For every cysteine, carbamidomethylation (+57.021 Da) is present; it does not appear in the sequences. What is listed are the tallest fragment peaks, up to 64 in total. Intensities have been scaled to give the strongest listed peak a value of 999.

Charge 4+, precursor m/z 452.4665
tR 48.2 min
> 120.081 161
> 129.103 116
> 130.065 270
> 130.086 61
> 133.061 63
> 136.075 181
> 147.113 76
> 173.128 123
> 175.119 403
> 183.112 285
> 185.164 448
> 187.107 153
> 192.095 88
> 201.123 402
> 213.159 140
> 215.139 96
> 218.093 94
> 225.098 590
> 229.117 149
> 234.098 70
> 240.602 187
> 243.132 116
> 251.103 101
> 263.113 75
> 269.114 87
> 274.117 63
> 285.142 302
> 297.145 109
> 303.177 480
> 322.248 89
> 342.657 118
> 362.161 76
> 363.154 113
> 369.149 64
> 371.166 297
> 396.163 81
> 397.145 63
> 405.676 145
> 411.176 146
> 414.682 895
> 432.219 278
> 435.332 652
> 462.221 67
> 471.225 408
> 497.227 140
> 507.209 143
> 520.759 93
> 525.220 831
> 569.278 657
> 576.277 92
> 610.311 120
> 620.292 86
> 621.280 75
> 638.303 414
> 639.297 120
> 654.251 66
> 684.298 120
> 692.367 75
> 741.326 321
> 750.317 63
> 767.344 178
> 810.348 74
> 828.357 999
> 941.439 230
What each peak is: 175.119 is y1; 303.177 is y2; 432.219 is y3; 569.278 is y4; 285.142 is y4^2; 684.298 is y5; 342.657 is y5^2; 741.326 is y6; 371.166 is y6^2; 828.357 is y7; 414.682 is y7^2; 941.439 is y8; 471.225 is y8^2; 520.759 is y9^2; 225.098 is b2; 411.176 is b3; 525.220 is b4; 263.113 is b4^2; 638.303 is b5; 767.344 is b6; 362.161 is y6-H2O^2; 810.348 is y7-H2O; 405.676 is y7-H2O^2; 462.221 is y8-H2O^2; 576.277 is y10-H2O^2; 507.209 is b4-H2O; 620.292 is b5-H2O; 621.280 is b5-NH3; 750.317 is b6-NH3; 497.227 is a4; 610.311 is a5; 173.128 is int LS-CO; 183.112 is int LS-H2O; 185.164 is int VL-CO; 201.123 is int LS; 213.159 is int VL; 215.139 is int LE-CO; 229.117 is int EV; 243.132 is int LE; 274.117 is int SW; 397.145 is int SGDH
Best match: HSWNLEVLSGDHEQR 99%
Mods: none | Elemental formula: C77H115N25O26 | Calculated mass: 1805.8445 Da | Precursor error: -4.2 ppm | Share of listed intensity explained: 78% | Backbone bonds with an ion: 13 of 14 | Protein match: La-related protein 7 (Larp7, Q05CL8) | Position in protein: 505-519 | Neutral mass: 1805.837 Da | Order taken from the database: H1-S2

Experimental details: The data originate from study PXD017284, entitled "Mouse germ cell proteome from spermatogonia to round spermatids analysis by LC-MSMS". Origin (species): Mus musculus. Recorded for this sample: material: male germ cells; time: round spermatids; fraction: fraction 1. The proteins had been digested by trypsin. The measurements used Q Exactive HF as the mass spectrometer and HCD for fragmentation.